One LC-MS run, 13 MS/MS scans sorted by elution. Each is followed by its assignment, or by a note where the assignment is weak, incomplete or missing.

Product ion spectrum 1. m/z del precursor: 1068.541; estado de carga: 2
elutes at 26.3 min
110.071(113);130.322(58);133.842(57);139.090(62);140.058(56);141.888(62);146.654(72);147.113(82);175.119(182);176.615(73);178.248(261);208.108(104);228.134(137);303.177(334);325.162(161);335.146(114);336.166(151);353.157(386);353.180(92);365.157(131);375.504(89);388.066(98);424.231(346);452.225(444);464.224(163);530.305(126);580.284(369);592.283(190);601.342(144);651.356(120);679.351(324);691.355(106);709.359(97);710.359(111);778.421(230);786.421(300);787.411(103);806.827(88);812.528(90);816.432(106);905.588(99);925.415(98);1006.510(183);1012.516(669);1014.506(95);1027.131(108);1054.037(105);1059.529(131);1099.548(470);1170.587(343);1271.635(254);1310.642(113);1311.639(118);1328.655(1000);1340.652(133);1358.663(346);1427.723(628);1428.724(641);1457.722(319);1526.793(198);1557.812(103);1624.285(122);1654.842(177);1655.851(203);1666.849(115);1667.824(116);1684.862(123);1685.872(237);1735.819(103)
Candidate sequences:
1. AGSHVQVVSTASPEGGAALNQR - medium
Neutral mass: 2135.067 Da
Fragment assignments: 110.07 [imm H], 175.12 [y1], 228.13 [internal-VQ], 303.18 [y2], 325.16 [a4], 335.15 [b4-H2O], 353.16 [b4], 424.23 [a5], 452.23 [b5], 530.31 [y4], 580.28 [b6], 601.34 [y5], 651.36 [a7], 679.35 [b7], 778.42 [b8], 786.42 [y8], 1012.52 [y10], 1059.53 [p-H2O^2+], 1099.55 [y11], 1170.59 [y12], 1271.64 [y13], 1340.65 [y14-H2O], 1358.66 [y14], 1457.72 [y15], 1666.85 [y17-H2O], 1667.82 [y17-NH3], 1684.86 [y17], 1685.87 [y17 13C]

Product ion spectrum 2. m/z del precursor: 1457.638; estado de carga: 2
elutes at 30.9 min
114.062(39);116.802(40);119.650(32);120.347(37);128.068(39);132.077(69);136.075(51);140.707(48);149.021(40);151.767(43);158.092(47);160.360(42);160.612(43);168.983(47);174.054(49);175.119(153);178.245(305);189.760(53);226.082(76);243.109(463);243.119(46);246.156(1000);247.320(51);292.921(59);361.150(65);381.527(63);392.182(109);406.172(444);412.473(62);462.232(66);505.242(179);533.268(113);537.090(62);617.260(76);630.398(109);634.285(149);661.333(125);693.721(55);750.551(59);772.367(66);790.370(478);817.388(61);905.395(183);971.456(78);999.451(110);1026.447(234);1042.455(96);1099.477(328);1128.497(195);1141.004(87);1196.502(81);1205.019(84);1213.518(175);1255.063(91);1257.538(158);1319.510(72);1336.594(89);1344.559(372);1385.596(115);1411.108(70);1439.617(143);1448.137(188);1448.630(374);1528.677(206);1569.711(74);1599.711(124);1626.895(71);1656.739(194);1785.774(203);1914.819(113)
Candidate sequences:
1. NQYVEIDHEEGAAIMNGHDEQATDAR as its M+1 isotope - high
Modified residues: none
Monoisotopic mass: 2912.2631 Da
Matched intensity: 77%
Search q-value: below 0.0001
Neutral mass: 2913.261 Da (M+1 peak)
Fragment assignments: 136.08 [imm Y], 158.09 [y1-NH3], 175.12 [y1], 226.08 [b2-NH3], 243.11 [b2], 246.16 [y2], 392.18 [internal-YVE], 406.17 [b3], 462.23 [y4], 505.24 [b4], 533.27 [y5], 617.26 [b5-NH3], 634.29 [b5], 661.33 [y6], 790.37 [y7], 905.40 [y8], 971.46 [a8], 999.45 [b8], 1026.45 [y19^2+], 1042.46 [y9], 1099.48 [y10], 1128.50 [b9], 1196.50 [y11-NH3], 1205.02 [y22^2+], 1213.52 [y11], 1257.54 [b10], 1344.56 [y12], 1385.60 [b12], 1439.62 [b13-NH3], 1448.14 [p-H2O^2+], 1448.63 [p-NH3^2+], 1528.68 [y14], 1569.71 [b14], 1599.71 [y15], 1656.74 [y16], 1785.77 [y17], 1914.82 [y18]

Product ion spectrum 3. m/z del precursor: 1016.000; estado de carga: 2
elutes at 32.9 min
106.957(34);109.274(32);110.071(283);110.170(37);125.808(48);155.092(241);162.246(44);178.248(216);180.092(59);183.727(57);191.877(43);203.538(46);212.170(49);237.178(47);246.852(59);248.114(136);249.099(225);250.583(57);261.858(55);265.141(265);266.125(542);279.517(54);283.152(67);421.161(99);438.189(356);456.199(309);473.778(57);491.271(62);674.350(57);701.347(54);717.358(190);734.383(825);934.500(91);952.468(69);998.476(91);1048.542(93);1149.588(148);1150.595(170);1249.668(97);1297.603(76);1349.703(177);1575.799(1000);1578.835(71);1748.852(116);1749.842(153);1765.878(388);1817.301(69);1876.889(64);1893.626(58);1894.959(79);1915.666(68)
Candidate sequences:
1. HQW[+3.9949]PETVTNSIPPYTTR - low
Neutral mass: 2029.985 Da
Fragment assignments: 110.07 [imm H], 248.11 [b2-H2O], 249.10 [b2-NH3], 266.13 [b2], 438.19 [b3-H2O], 456.20 [b3], 717.36 [y6-NH3], 734.38 [y6], 934.50 [y8], 1048.54 [y9], 1149.59 [y10], 1150.60 [y10 13C], 1349.70 [y12], 1575.80 [y14], 1748.85 [y15-NH3], 1749.84 [y15-NH3 13C], 1765.88 [y15]

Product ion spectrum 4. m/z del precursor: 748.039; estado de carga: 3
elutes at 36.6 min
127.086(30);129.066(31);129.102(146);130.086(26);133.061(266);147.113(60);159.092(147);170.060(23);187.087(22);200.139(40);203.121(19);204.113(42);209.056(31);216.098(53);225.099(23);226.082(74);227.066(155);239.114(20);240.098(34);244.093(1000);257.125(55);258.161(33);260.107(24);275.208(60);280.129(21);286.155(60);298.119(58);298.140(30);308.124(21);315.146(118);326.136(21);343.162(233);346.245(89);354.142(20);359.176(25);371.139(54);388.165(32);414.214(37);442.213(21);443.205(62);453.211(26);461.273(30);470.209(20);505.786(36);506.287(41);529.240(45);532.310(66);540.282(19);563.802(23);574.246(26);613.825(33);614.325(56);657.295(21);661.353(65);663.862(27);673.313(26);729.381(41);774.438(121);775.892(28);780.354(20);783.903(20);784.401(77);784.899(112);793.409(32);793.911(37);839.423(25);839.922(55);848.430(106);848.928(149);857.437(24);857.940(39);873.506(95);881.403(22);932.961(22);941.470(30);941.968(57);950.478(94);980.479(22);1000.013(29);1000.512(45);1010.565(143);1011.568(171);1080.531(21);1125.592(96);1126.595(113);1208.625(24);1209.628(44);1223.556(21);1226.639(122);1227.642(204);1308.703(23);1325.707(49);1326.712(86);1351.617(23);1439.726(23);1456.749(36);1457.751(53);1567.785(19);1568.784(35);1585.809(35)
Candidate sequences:
1. DQVWQQMVTN[+0.9840]HVLEADAKK as its M+1 isotope - fairly high
Modified residues: deamidation on N10
Monoisotopic mass: 2240.0896 Da
Matched intensity: 77%
Neutral mass: 2241.095 Da (M+1 peak)
Fragment assignments: 129.10 [y1-H2O], 130.09 [y1-NH3], 147.11 [y1], 159.09 [imm W], 200.14 [internal-AK], 216.10 [a2], 226.08 [b2-H2O], 227.07 [b2-NH3], 244.09 [b2], 257.13 [internal-QQ], 258.16 [internal-VW-CO], 260.11 [internal-QM], 275.21 [y2], 286.16 [internal-VW], 315.15 [internal-WQ], 326.14 [b3-NH3], 343.16 [b3], 346.25 [y3], 354.14 [internal-TN[+0.9840]H], 359.18 [internal-QMV], 388.17 [internal-QQM], 414.21 [internal-QVW], 443.21 [internal-WQQ], 453.21 [internal-VTN[+0.9840]H], 461.27 [y4], 505.79 [y9^2+], 506.29 [y9^2+ 13C], 529.24 [b4], 532.31 [y5], 574.25 [internal-WQQM], 613.83 [y11^2+], 614.33 [y11^2+ 13C], 657.30 [b5], 661.35 [y6], 774.44 [y7], 783.90 [y14-H2O^2+], 784.40 [y14-NH3^2+], 784.90 [y14-NH3^2+ 13C], 848.43 [y15-NH3^2+], 848.93 [y15-NH3^2+ 13C], 873.51 [y8], 941.47 [y16-NH3^2+], 941.97 [y16-NH3^2+ 13C], 1010.57 [y9], 1011.57 [y9 13C], 1125.59 [y10], 1126.60 [y10 13C], 1208.63 [y11-H2O], 1209.63 [y11-H2O 13C], 1226.64 [y11], 1227.64 [y11 13C], 1325.71 [y12], 1326.71 [y12 13C], 1439.73 [y13-NH3], 1456.75 [y13], 1457.75 [y13 13C], 1567.79 [y14-NH3], 1568.78 [y14-NH3 13C]

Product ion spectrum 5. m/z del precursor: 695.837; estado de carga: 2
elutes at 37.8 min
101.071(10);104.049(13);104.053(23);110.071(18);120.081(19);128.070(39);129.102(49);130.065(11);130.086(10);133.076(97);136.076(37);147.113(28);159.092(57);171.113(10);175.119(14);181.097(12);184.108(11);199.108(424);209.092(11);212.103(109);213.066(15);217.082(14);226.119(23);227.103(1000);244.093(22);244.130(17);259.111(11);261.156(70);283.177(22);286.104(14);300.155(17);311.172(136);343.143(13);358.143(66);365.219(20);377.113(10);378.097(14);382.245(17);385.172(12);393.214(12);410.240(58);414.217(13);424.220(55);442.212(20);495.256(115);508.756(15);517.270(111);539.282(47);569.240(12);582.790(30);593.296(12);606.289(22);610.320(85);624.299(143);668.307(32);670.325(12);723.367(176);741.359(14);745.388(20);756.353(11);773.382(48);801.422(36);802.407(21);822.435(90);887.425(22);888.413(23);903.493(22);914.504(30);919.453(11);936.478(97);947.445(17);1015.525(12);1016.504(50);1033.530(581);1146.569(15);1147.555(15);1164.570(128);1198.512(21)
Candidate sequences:
1. [+26.0157]-AEMPNVVEAYNK - medium
Neutral mass: 1389.659 Da
Fragment assignments: 104.05 [imm M], 129.10 [y1-H2O], 130.09 [y1-NH3], 136.08 [imm Y], 147.11 [y1], 184.11 [internal-PN-CO], 199.11 [a2], 209.09 [b2-H2O], 212.10 [internal-PN], 227.10 [b2], 244.13 [y2-NH3], 261.16 [y2], 300.16 [internal-VEA], 311.17 [internal-PNV], 343.14 [internal-MPN], 358.14 [b3], 410.24 [internal-PNVV], 424.22 [y3], 442.21 [internal-MPNV], 495.26 [y4], 508.76 [y9-NH3^2+], 517.27 [y9^2+], 539.28 [internal-PNVVE], 569.24 [b5], 582.79 [y10^2+], 606.29 [y5-H2O], 610.32 [internal-PNVVEA], 624.30 [y5], 668.31 [b6], 723.37 [y6], 822.44 [y7], 919.45 [y8-NH3], 936.48 [y8], 1015.53 [y9-H2O], 1016.50 [y9-NH3], 1033.53 [y9], 1146.57 [y10-H2O], 1147.56 [y10-NH3], 1164.57 [y10]

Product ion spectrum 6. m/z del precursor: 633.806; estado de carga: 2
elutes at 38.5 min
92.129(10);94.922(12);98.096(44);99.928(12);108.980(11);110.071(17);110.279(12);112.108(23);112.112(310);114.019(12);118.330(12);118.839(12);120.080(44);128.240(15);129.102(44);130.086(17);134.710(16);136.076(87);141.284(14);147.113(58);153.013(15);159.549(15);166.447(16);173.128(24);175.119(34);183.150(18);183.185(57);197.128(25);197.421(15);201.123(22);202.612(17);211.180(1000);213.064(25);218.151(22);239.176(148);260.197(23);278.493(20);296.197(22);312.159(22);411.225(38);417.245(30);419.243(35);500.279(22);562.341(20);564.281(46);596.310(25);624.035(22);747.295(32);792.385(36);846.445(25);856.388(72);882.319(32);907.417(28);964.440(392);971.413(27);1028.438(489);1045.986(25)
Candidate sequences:
1. [+26.0157]-VIGDYEM[+15.9949]QAAK - fairly high
Modified residues: an acetaldehyde adduct on the N-terminus and oxidation on M7
Monoisotopic mass: 1265.5962 Da
Matched intensity: 71%
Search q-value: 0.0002
Neutral mass: 1265.597 Da
Fragment assignments: 98.10 [a1], 129.10 [y1-H2O], 130.09 [y1-NH3], 136.08 [imm Y], 147.11 [y1], 201.12 [y2-NH3], 211.18 [a2], 218.15 [y2], 239.18 [b2], 296.20 [b3], 411.23 [b4], 417.25 [y4], 500.28 [y5-CH4SO], 564.28 [y5], 792.39 [y7-CH4SO], 856.39 [y7], 907.42 [y8-CH4SO], 964.44 [y9-CH4SO], 971.41 [y8], 1028.44 [y9]

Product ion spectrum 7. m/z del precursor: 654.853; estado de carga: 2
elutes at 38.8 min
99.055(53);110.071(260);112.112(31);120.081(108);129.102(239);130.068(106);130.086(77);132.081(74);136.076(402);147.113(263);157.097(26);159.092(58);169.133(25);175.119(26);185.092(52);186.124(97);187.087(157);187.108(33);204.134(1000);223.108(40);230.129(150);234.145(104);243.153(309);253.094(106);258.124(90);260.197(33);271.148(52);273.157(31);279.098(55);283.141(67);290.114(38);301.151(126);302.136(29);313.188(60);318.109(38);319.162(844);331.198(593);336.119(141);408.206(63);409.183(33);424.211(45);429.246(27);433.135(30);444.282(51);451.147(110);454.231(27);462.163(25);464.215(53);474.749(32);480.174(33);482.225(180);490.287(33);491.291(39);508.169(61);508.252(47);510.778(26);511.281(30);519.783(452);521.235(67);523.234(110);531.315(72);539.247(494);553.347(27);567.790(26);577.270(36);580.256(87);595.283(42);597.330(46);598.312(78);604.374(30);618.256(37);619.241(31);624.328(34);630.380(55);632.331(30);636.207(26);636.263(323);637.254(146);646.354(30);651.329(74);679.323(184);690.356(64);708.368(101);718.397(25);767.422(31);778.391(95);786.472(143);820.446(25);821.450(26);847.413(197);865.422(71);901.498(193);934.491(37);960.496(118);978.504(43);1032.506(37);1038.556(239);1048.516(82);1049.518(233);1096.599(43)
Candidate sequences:
1. [+26.0157]-LMHDGVVSLPSK - low
Neutral mass: 1307.691 Da
Fragment assignments: 110.07 [imm H], 112.11 [a1], 129.10 [y1-H2O], 130.09 [y1-NH3], 147.11 [y1], 234.15 [y2], 243.15 [a2], 271.15 [b2], 313.19 [y3-H2O], 331.20 [y3], 408.21 [b3], 409.18 [internal-HDGV], 424.21 [b8-H2O^2+], 444.28 [y4], 510.78 [y10-H2O^2+], 511.28 [y10-H2O^2+ 13C], 519.78 [y10^2+], 523.23 [b4], 531.32 [y5], 580.26 [b5], 630.38 [y6], 651.33 [a6], 679.32 [b6], 778.39 [b7], 786.47 [y8], 847.41 [b8-H2O], 865.42 [b8], 901.50 [y9], 960.50 [b9-H2O], 978.50 [b9], 1038.56 [y10]

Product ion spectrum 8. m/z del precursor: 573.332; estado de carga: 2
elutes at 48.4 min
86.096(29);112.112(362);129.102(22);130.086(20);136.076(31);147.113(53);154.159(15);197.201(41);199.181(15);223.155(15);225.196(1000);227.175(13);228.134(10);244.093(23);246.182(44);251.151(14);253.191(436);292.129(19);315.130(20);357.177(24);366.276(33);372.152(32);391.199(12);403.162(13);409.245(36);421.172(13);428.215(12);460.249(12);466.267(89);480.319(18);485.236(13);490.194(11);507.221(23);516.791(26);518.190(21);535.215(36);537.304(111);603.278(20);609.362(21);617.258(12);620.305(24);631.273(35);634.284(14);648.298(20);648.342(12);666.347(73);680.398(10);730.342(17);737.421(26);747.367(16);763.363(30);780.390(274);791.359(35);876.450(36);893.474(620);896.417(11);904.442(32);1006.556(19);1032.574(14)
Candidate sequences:
1. [+26.0157]-LLLNEAGYVK - medium
Neutral mass: 1144.649 Da
Fragment assignments: 86.10 [imm L/I], 112.11 [a1], 129.10 [y1-H2O], 130.09 [y1-NH3], 136.08 [imm Y], 147.11 [y1], 199.18 [internal-LL-CO], 225.20 [a2], 227.18 [internal-LL], 228.13 [internal-LN], 244.09 [internal-NE], 246.18 [y2], 253.19 [b2], 292.13 [internal-AGY], 315.13 [internal-NEA], 357.18 [internal-LNE], 366.28 [b3], 372.15 [internal-NEAG], 391.20 [internal-AGYV], 409.25 [y3], 421.17 [internal-EAGY], 428.22 [internal-LNEA], 466.27 [y4], 480.32 [b4], 537.30 [y5], 609.36 [b5], 648.34 [y6-H2O], 666.35 [y6], 680.40 [b6], 737.42 [b7], 763.36 [y7-NH3], 780.39 [y7], 876.45 [y8-NH3], 893.47 [y8], 1006.56 [y9]

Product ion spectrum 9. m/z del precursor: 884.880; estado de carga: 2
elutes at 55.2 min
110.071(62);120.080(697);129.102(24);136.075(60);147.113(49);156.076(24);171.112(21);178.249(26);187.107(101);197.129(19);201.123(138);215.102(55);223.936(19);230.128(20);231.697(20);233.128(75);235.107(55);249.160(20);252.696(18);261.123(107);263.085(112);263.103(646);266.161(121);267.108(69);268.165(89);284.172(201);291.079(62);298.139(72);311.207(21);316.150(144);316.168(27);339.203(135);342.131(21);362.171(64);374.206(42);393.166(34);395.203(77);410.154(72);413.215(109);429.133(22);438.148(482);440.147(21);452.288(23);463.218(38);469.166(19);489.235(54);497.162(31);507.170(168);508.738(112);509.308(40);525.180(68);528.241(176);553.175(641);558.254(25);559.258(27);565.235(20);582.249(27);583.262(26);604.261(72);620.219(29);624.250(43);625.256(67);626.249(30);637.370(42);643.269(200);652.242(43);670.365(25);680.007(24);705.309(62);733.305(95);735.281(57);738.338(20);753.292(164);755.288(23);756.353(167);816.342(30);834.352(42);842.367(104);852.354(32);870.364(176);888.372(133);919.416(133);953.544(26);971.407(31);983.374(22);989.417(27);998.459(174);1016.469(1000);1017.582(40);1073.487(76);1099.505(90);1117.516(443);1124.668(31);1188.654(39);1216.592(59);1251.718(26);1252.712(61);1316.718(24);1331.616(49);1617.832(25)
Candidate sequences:
1. C[+39.9949]FFDVTPYIDDEHK - medium
Neutral mass: 1767.745 Da
Fragment assignments: 110.07 [imm H], 120.08 [imm F], 129.10 [y1-H2O], 136.08 [imm Y], 147.11 [y1], 187.11 [internal-DV-CO], 201.12 [internal-VT], 215.10 [internal-DV], 233.13 [internal-PY-CO], 235.11 [internal-FD-CO], 261.12 [internal-PY], 263.09 [a2], 263.10 [internal-FD], 266.16 [y2-H2O], 267.11 [internal-EH], 284.17 [y2], 291.08 [b2], 298.14 [internal-DVT-H2O], 316.15 [internal-DVT], 362.17 [internal-FDV], 374.21 [internal-PYI], 395.20 [y3-H2O], 410.15 [a3], 413.22 [y3], 438.15 [b3], 463.22 [internal-FDVT], 489.24 [internal-PYID], 497.16 [internal-DDEH], 508.74 [y8^2+], 525.18 [a4], 528.24 [y4], 553.18 [b4], 559.26 [y9^2+], 604.26 [internal-PYIDD], 624.25 [a5], 625.26 [y5-H2O], 643.27 [y5], 652.24 [b5], 733.31 [internal-PYIDDE], 735.28 [b6-H2O], 738.34 [y6-H2O], 753.29 [b6], 756.35 [y6], 919.42 [y7], 998.46 [y8-H2O], 1016.47 [y8], 1099.51 [y9-H2O], 1117.52 [y9], 1216.59 [y10], 1331.62 [y11]

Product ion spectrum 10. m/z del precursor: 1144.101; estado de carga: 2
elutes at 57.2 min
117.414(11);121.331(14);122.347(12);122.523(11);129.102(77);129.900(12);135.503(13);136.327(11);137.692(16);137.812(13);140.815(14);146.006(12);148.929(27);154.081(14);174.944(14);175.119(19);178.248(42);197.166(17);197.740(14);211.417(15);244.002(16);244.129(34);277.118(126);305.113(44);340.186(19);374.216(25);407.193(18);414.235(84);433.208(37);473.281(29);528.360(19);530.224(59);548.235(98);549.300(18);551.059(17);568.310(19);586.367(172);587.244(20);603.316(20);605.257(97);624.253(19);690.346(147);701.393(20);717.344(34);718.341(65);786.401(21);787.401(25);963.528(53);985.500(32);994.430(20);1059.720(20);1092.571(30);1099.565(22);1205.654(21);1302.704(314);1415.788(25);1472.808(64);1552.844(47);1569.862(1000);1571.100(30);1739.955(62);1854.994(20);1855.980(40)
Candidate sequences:
1. [+26.0157]-DYKDGIPGLPLEYVDIVAQR - fairly high
Modified residues: an acetaldehyde adduct on the N-terminus
Monoisotopic mass: 2286.1896 Da
Matched intensity: 81%
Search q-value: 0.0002
From protein: Hydrolase (CTM58_06675, A0A2M8TV22)
Neutral mass: 2286.187 Da
Fragment assignments: 175.12 [y1], 244.13 [internal-KD], 277.12 [a2], 305.11 [b2], 340.19 [internal-PLE], 374.22 [y3], 407.19 [internal-YKD], 414.24 [internal-KDGI], 433.21 [b3], 473.28 [y4], 530.22 [b4-H2O], 548.24 [b4], 586.37 [y5], 587.24 [b5-H2O], 605.26 [b5], 690.35 [a6], 701.39 [y6], 717.34 [internal-PLEYVD], 718.34 [b6], 963.53 [y8], 985.50 [b9], 1092.57 [y9], 1205.65 [y10], 1302.70 [y11], 1415.79 [y12], 1472.81 [y13], 1552.84 [y14-NH3], 1569.86 [y14], 1739.96 [y16], 1854.99 [y17]

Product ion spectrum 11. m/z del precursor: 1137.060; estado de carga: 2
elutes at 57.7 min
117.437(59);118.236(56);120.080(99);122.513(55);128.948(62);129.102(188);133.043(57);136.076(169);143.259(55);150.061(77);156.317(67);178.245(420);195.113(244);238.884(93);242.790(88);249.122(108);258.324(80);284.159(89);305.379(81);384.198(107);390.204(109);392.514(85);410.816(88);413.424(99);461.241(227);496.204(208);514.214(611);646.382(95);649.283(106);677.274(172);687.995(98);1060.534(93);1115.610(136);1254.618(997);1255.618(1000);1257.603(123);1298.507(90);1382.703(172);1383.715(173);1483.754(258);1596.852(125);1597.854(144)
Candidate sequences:
1. [+42.0106]-IGADDYITKPFSMEELVFR - very low
Neutral mass: 2272.105 Da
Fragment assignments: 120.08 [imm F], 136.08 [imm Y], 195.11 [b2-H2O], 284.16 [b3], 496.20 [b5-H2O], 514.21 [b5], 649.28 [a6], 677.27 [b6], 1254.62 [y10], 1255.62 [y10 13C], 1382.70 [y11], 1383.72 [y11 13C], 1483.75 [y12], 1596.85 [y13], 1597.85 [y13 13C]

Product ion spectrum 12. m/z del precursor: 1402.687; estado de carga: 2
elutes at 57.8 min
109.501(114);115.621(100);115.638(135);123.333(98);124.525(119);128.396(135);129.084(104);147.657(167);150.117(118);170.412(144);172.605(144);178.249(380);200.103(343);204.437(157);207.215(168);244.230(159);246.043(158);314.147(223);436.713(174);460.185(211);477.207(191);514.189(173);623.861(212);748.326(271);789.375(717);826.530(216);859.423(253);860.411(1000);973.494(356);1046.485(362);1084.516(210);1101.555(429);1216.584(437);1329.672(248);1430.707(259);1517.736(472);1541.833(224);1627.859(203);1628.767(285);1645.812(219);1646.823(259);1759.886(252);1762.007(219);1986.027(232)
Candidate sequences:
1. AQNYAEAANLLQSTLDQLAGNDEK[+27.9949]AK - medium
2. AQNYAEAANLLQSTLDQLAGNDEKAK[+27.9949] - very low
Too few site-determining ions to place the modification firmly.
Neutral mass: 2803.359 Da
Fragment assignments, assuming the first: 200.10 [b2], 314.15 [b3], 460.19 [b4-NH3], 477.21 [b4], 748.33 [b7], 789.38 [y7], 860.41 [y8], 973.49 [y9], 1046.49 [b10], 1084.52 [y10-NH3], 1101.56 [y10], 1216.58 [y11], 1329.67 [y12], 1430.71 [y13], 1517.74 [y14], 1628.77 [y15-NH3], 1645.81 [y15], 1646.82 [y15 13C], 1986.03 [y18]

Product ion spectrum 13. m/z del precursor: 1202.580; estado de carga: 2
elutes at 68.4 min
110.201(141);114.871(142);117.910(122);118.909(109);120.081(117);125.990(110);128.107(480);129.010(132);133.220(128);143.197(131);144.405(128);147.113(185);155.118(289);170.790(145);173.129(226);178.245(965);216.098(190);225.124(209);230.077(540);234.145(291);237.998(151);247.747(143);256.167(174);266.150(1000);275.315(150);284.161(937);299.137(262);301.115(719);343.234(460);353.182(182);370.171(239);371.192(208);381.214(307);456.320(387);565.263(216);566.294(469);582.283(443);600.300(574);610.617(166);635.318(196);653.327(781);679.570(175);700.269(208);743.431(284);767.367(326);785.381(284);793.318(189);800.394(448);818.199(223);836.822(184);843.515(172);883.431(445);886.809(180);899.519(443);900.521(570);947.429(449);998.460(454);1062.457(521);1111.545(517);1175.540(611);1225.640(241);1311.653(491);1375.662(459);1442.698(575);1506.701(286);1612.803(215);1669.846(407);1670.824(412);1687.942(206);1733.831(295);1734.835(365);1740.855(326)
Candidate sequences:
1. [+42.0106]-LQSQTAGGLMSLLDM[+15.9949]FSGGAFSK - fairly high
Modified residues: acetylation on the N-terminus and oxidation on M15
Monoisotopic mass: 2403.1450 Da
Matched intensity: 57%
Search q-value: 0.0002
From protein: Protein translocase subunit SecY (secY, A0A0H5B617)
Neutral mass: 2403.145 Da
Fragment assignments: 120.08 [imm F], 128.11 [a1], 147.11 [y1], 216.10 [internal-QS], 234.15 [y2], 256.17 [a2], 266.15 [b2-H2O], 284.16 [b2], 353.18 [b3-H2O], 371.19 [b3], 381.21 [y3], 566.29 [y6], 582.28 [b5-H2O], 600.30 [b5], 635.32 [y7-H2O], 653.33 [y7], 767.37 [b8-H2O], 785.38 [b8], 800.39 [y8], 883.43 [y9-CH4SO], 947.43 [y9], 998.46 [y10-CH4SO], 1062.46 [y10], 1111.55 [y11-CH4SO], 1175.54 [y11], 1311.65 [y13-CH4SO], 1375.66 [y13], 1442.70 [y14-CH4SO], 1506.70 [y14], 1612.80 [y16-CH4SO], 1733.83 [y17], 1734.84 [y17 13C], 1740.86 [y18-CH4SO]

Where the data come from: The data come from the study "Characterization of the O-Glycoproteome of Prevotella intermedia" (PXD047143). Sample source (organism): Prevotella intermedia ATCC 25611 = DSM 20706. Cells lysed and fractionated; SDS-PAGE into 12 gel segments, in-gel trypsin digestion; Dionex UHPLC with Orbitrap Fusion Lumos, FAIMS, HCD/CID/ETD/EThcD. Sample conditions: strain: ATCC 25611. Cleavage enzyme: trypsin. Note that the instrument was Orbitrap Fusion Lumos.